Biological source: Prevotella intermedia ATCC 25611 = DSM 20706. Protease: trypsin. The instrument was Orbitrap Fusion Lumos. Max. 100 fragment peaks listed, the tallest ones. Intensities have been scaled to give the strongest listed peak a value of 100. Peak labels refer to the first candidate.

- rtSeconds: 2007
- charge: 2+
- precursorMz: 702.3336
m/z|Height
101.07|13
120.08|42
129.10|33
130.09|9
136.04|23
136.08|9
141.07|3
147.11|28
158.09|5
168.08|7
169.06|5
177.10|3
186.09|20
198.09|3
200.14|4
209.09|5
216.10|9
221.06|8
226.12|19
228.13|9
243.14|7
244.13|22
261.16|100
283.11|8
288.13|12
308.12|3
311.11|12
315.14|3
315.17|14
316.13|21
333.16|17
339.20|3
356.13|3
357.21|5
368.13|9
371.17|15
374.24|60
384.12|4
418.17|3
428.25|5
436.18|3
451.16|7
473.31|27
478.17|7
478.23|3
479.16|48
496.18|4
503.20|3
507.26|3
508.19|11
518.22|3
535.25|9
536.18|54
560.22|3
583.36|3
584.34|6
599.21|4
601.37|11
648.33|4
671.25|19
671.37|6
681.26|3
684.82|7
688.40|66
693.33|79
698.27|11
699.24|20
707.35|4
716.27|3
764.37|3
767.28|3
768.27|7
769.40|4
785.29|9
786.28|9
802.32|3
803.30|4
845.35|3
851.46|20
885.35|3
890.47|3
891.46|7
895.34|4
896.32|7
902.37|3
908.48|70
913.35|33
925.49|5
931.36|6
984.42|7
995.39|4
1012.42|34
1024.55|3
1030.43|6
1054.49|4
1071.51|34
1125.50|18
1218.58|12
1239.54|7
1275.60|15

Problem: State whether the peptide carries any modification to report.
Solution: Yes, this peptide has dioxidation on M4.

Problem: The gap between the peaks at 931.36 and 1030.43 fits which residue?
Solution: The match is valine (V): gap 99.07, residue mass 99.07.

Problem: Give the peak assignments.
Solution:
m/z 101.07: a1
m/z 120.08: imm F
m/z 129.10: y1-H2O
m/z 130.09: y1-NH3
m/z 136.08: imm Y
m/z 147.11: y1
m/z 158.09: a2
m/z 168.08: b2-H2O
m/z 169.06: b2-NH3
m/z 186.09: b2
m/z 198.09: int. SQ-H2O
m/z 200.14: int. QV-CO
m/z 216.10: int. SQ
m/z 221.06: int. M[Dioxidation]G
m/z 228.13: int. QV
m/z 243.14: y2-H2O
m/z 244.13: y2-NH3
m/z 261.16: y2
m/z 283.11: int. FM[Dioxidation]-CO
m/z 308.12: int. GYS
m/z 311.11: int. FM[Dioxidation]
m/z 315.14: b3-H2O
m/z 315.17: int. SQV
m/z 316.13: b3-NH3
m/z 333.16: b3
m/z 357.21: y3-NH3
m/z 368.13: int. GFM[Dioxidation]
m/z 374.24: y3
m/z 384.12: int. M[Dioxidation]GY
m/z 428.25: int. SQVI
m/z 436.18: int. GYSQ
m/z 473.31: y4
m/z 478.17: b4-H2O
m/z 478.23: int. YSQV
m/z 479.16: b4-NH3
m/z 496.18: b4
m/z 536.18: b5-NH3
m/z 584.34: y5-NH3
m/z 601.37: y5
m/z 671.37: y6-NH3
m/z 688.40: y6
m/z 693.33: precursor-H2O++
m/z 699.24: b6-NH3
m/z 716.27: b6
m/z 785.29: b7-H2O
m/z 786.28: b7-NH3
m/z 803.30: b7
m/z 851.46: y7
m/z 890.47: y8-H2O
m/z 891.46: y8-NH3
m/z 908.48: y8
m/z 913.35: b8-H2O
m/z 931.36: b8
m/z 1012.42: b9-H2O
m/z 1030.43: b9
m/z 1054.49: y9-NH3
m/z 1071.51: y9
m/z 1125.50: b10-H2O
m/z 1218.58: y10
m/z 1239.54: b11-H2O
m/z 1275.60: y11

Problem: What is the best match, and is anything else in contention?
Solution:
  QGFM[Dioxidation]GYSQVINK [90%]

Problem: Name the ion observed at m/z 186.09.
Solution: That's b2 at m/z 186.09, in other words the first 2 residues (QG), charge 1+.

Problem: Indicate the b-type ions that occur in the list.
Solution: b2, b3, b4, b6, b7, b8 and b9.